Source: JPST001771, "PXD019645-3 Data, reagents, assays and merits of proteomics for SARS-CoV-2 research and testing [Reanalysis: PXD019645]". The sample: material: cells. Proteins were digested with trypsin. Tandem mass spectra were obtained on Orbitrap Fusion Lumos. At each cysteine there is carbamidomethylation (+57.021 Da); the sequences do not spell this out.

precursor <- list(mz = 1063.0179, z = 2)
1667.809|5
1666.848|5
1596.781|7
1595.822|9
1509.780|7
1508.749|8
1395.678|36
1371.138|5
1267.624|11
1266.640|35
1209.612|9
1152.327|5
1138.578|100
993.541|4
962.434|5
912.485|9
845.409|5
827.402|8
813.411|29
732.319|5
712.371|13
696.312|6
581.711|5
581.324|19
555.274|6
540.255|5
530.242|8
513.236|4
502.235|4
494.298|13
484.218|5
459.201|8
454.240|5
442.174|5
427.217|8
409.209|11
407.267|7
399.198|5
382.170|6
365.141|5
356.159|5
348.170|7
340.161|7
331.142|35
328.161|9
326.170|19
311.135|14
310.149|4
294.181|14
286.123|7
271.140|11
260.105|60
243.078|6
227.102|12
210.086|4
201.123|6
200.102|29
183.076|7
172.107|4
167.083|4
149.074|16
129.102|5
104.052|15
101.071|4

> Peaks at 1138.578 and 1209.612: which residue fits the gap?
Difference 71.034, in line with alanine (A) (residue mass 71.037).

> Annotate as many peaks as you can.
immonium Q 101.071, immonium M 104.052, y1-H2O 129.102, internal QA-CO 172.107, internal QA 200.102, internal SI 201.123, internal PE 227.102, b2-NH3 243.078, b2 260.105, internal AQA 271.140, y2 294.181, internal PEV 326.170, internal QAQ 328.161, b3 331.142, internal QAQA 399.198, y3 407.267, internal PEVT 427.217, b4-NH3 442.174, b4 459.201, y4 494.298, b5 530.242, y5 581.324, y6 712.371, y7 813.411, y8 912.485, y10 1138.578, y11 1209.612, y12 1266.640, y13 1395.678, y14 1508.749, y15 1595.822, y16 1666.848

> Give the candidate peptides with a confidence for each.
  MQAQASIEGAPEVTMSSLFK: 0.99

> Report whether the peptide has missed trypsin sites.
There are none.